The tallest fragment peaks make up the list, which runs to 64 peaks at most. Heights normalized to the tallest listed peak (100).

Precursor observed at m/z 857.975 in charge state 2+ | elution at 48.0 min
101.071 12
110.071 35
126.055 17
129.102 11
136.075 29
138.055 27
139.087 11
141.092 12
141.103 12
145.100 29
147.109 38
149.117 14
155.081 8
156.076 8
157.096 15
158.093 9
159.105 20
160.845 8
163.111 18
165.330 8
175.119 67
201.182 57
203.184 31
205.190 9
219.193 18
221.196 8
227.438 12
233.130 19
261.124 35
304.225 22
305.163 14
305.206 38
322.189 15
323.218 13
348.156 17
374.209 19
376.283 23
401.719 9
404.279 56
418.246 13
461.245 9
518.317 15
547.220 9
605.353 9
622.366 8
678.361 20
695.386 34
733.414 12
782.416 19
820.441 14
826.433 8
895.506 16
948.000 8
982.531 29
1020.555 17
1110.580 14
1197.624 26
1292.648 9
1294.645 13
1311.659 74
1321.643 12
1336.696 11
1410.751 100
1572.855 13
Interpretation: [iTRAQ8plex]-VNSQSLSPYLFR
Est. probability: 0.99
Intensity explained: 46%
Neutral mass: 1713.935 Da
Order taken from the database: P8-L10
Ions assigned: 1311.659 y11, 175.119 y1, 404.279 b1, 261.124 PY internal, 695.386 y5, 982.531 y8, 136.075 imm. Y, 1197.624 y10, 376.283 a1, 678.361 y5-NH3, 782.416 y6, 233.130 PY-CO internal, 1020.555 b7, 348.156 SPY internal, 895.506 y7, 518.317 b2, 322.189 y2, 1110.580 y9, 305.163 y2-NH3, 820.441 b5, 418.246 y3-NH3, 1294.645 y11-NH3, 101.071 imm. Q, 733.414 b4, 605.353 b3, 158.093 y1-NH3

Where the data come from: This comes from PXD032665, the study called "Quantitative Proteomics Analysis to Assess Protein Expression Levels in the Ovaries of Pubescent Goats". In terms of species, the sample is from Capra hircus. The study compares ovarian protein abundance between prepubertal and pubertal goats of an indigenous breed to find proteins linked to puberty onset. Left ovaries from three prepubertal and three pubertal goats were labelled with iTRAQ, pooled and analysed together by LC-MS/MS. The digest was prepared with trypsin. Instrument of acquisition: Q Exactive HF.